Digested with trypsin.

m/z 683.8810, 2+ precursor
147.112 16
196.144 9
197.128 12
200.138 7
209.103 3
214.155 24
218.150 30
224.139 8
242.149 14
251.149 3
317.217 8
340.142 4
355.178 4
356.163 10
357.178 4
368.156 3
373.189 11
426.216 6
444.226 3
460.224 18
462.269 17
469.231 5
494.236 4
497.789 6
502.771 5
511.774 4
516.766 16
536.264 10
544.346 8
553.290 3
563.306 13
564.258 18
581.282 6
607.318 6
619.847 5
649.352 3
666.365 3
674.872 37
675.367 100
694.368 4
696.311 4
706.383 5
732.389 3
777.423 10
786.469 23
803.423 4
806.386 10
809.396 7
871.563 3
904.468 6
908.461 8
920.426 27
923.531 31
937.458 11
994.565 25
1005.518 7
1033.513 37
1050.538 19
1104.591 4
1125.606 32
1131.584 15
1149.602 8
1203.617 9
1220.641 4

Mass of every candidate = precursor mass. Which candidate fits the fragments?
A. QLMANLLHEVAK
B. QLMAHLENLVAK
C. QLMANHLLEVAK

Chosen: B (QLMAHLENLVAK). b and y ions matched to peaks: 16 for A, 22 for B and 16 for C.

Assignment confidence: secure
Fragment ions: 147.112 -> y(1), 200.138 -> y(2)-18, 209.103 -> int(AH), 214.155 -> a(2), 218.150 -> y(2), 224.139 -> b(2)-18, 242.149 -> b(2), 251.149 -> int(HL), 317.217 -> y(3), 340.142 -> int(MAH), 355.178 -> b(3)-18, 356.163 -> b(3)-17, 357.178 -> int(LEN), 373.189 -> b(3), 426.216 -> b(4)-18, 444.226 -> b(4), 460.224 -> b(8)-18(2+), 462.269 -> y(8)(2+), 469.231 -> b(8)(2+), 494.236 -> int(HLEN), 497.789 -> y(9)(2+), 516.766 -> b(9)-18(2+), 544.346 -> y(5), 553.290 -> a(5), 563.306 -> y(10)(2+), 564.258 -> b(5)-17, 581.282 -> b(5), 619.847 -> y(11)(2+), 674.872 -> p-18(2+), 675.367 -> p-17(2+), 694.368 -> b(6), 786.469 -> y(7), 806.386 -> b(7)-17, 920.426 -> b(8)-17, 923.531 -> y(8), 937.458 -> b(8), 994.565 -> y(9), 1033.513 -> b(9)-17, 1050.538 -> b(9), 1125.606 -> y(10), 1149.602 -> b(10), 1203.617 -> b(11)-17, 1220.641 -> b(11)